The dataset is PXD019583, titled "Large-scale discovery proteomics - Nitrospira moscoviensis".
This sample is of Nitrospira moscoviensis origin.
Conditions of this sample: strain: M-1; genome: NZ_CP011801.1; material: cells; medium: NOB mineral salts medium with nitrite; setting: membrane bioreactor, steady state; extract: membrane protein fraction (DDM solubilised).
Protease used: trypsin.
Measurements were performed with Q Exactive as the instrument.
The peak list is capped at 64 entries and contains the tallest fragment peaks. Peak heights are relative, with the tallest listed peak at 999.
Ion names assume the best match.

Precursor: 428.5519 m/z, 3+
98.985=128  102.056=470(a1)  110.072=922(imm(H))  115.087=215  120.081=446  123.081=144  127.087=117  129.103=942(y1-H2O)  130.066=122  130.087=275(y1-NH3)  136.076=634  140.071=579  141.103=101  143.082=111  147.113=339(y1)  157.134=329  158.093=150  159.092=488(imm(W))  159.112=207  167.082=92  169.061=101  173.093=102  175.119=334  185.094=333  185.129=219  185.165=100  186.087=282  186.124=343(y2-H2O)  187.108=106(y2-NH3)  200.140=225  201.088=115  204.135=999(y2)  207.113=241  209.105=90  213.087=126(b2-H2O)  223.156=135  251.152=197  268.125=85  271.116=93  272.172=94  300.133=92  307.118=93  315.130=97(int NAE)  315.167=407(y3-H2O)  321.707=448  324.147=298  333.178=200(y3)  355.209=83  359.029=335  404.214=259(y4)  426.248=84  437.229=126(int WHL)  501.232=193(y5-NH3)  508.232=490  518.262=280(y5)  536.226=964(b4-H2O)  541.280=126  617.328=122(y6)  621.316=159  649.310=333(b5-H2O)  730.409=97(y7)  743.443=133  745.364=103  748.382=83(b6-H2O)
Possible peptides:
#1 ETWHLVNAEGK (99%)
PTMs: none
Formula: C57H86N16O18
Calculated monoisotopic mass: 1282.6306 Da
Share of listed intensity explained: 49%
Bonds covered: 7 of 10
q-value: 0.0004
Taxon: Nitrospira moscoviensis
Neutral mass: 1282.634 Da